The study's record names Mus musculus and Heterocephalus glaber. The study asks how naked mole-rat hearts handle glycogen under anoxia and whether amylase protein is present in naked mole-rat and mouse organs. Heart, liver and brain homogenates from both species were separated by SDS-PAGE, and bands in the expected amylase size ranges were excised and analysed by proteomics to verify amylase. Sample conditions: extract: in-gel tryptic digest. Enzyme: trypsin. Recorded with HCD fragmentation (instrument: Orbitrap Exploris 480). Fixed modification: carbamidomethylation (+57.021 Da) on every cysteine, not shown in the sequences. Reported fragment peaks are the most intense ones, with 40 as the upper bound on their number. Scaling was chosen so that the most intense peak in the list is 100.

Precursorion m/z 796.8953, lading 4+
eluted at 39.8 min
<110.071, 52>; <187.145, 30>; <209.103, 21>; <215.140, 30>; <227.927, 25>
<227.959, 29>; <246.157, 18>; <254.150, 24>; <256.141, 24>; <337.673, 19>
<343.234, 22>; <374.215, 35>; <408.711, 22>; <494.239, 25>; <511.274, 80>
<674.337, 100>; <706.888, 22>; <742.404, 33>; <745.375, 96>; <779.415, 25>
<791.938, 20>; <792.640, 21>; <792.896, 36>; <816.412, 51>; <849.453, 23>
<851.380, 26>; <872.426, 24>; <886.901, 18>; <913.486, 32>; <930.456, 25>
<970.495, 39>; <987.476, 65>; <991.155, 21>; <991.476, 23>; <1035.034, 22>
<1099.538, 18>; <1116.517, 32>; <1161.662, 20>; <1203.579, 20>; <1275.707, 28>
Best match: LTGVEAHALGLVNHAVDQNEEGNAAYHQAR (0.99)
Calculated monoisotopic mass: 3183.5446 Da; Share of listed intensity explained: 87%; Bond coverage: 19 of 29; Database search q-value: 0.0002; Order not fixed by the main ion series: L1-T2, G3-A8, L9-V12, A29-R30
Labelled peaks:
110.071: imm(H)
187.145: a2+
209.103: int(AH)
215.140: b2+
246.157: y2+
254.150: b3-H2O+
256.141: y4++
337.673: y5++
374.215: y3+
408.711: y7++
494.239: y9++
511.274: y4+
674.337: y5+
706.888: b14++
742.404: b15++
745.375: y6+
791.938: b16++
792.640: precursor-NH3++++
792.896: precursor-NH3++++ 13C
816.412: y7+
849.453: b17++
851.380: y15++
886.901: y16++
913.486: b18++
930.456: y8+
970.495: b19++
987.476: y9+
1035.034: b20++
1099.538: b21++
1116.517: y10+
1161.662: b12+
1203.579: y22++
1275.707: b13+